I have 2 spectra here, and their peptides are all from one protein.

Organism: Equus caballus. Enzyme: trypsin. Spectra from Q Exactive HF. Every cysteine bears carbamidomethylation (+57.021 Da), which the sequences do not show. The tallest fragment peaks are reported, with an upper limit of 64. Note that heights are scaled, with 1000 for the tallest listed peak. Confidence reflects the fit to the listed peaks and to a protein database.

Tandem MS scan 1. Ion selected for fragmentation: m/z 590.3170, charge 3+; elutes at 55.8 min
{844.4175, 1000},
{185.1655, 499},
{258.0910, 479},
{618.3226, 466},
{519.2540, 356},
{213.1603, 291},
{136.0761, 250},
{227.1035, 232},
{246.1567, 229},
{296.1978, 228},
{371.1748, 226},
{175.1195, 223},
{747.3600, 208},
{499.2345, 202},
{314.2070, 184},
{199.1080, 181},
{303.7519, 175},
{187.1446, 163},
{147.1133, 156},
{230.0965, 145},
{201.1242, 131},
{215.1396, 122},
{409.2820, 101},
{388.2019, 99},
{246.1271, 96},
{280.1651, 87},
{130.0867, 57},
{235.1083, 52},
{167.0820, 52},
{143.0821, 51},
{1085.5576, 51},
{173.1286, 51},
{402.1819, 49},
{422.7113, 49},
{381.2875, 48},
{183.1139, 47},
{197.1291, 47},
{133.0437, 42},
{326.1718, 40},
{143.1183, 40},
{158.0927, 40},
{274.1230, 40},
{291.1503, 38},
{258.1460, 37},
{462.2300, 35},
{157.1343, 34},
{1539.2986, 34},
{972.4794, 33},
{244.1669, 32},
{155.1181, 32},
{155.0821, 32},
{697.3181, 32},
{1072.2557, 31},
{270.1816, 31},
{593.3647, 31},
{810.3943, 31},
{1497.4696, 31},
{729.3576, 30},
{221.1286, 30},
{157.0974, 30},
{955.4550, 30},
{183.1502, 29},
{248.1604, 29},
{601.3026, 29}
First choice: LVTLPCLQPEVGSEAR, 99%
Fragment assignments: 844.4175 y8, 185.1655 a2, 258.0910 internal PC, 618.3226 y6, 519.2540 y5, 213.1603 b2, 227.1035 internal PE, 246.1567 y2, 296.1978 b3-H2O, 371.1748 internal LPC, 175.1195 y1, 747.3600 y7, 499.2345 internal PCLQ, 314.2070 b3, 199.1080 internal PE-CO, 187.1446 internal TL-CO, 230.0965 internal PC-CO, 201.1242 internal VT, 215.1396 internal TL, 409.2820 b4-H2O, 246.1271 internal CL-CO, 1085.5576 y10, 173.1286 internal VT-CO, 402.1819 internal CLQ, 422.7113 y8++, 183.1139 internal VT-H2O, 197.1291 internal TL-H2O, 133.0437 imm(C(cam)), 326.1718 internal PEV, 158.0927 y1-NH3, 274.1230 internal CL, 462.2300 y4, 972.4794 y9, 729.3576 y7-H2O, 157.0974 internal VG, 955.4550 y9-NH3, 601.3026 y6-NH3

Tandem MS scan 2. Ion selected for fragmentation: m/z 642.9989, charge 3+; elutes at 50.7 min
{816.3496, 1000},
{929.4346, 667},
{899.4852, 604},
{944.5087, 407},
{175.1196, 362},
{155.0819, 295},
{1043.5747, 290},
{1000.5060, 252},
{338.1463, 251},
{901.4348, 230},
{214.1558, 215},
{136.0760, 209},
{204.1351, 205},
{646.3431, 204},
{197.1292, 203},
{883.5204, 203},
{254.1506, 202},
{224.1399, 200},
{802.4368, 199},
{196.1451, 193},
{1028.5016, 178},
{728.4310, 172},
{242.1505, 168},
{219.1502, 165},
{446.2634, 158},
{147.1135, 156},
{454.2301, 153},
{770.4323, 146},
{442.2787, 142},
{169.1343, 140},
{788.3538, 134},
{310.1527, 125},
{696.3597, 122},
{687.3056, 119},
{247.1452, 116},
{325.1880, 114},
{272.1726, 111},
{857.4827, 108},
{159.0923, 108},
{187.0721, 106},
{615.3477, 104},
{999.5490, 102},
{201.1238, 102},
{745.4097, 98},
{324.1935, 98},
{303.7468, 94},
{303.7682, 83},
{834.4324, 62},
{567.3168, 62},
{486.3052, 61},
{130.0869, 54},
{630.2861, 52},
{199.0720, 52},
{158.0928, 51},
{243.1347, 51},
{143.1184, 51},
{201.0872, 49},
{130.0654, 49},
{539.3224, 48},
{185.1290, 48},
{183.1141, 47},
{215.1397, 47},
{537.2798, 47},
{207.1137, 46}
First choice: GRDTEAGELVPGVAELEGK, 99%
Fragment assignments: 816.3496 b8, 929.4346 b9, 899.4852 y9, 1000.5060 a10, 901.4348 a9, 204.1351 y2, 646.3431 y6, 254.1506 internal VPG, 802.4368 y8, 1028.5016 b10, 446.2634 y4, 147.1135 y1, 454.2301 internal PGVAE, 788.3538 a8, 687.3056 b7, 325.1880 internal PGVA, 745.4097 y7, 567.3168 internal PGVAEL, 130.0869 y1-NH3, 630.2861 b6

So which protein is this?
Periaxin (PRX, A0A3Q2I4C1).

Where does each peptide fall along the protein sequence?
LVTLPCLQPEVGSEAR (791-806), GRDTEAGELVPGVAELEGK (990-1008).

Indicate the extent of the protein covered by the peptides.
Sequence coverage: 35/1417 residues, 2%.